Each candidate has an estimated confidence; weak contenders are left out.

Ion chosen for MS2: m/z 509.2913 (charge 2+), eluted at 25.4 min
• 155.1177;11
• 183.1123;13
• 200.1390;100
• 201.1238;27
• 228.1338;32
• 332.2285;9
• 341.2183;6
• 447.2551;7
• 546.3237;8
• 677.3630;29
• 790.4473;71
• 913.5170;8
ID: NILMVDGKK
Confidence in the match: 99%
Elemental formula: C44H80N12O13S | Theoretical neutral mass: 1016.5689 Da | Mass error: -0.8 ppm | Bond coverage: 5 of 8 | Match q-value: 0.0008 | Protein: Small ribosomal subunit protein uS7 (rpsG, P66607) | Position in protein: 28-36 | Precursor neutral mass: 1016.568 Da | Order not fixed by the main ion series: N1-I2, G7-K9
Explained peaks: 332.23: y(3)+, 447.26: y(4)+, 546.32: y(5)+, 677.36: y(6)+, 790.45: y(7)+, 228.13: b(2)+, 341.22: b(3)+, 200.14: a(2)+

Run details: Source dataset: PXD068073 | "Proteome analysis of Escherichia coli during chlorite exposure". Species sampled: Escherichia coli. The protease used was trypsin. The measurements were made on Orbitrap Astral.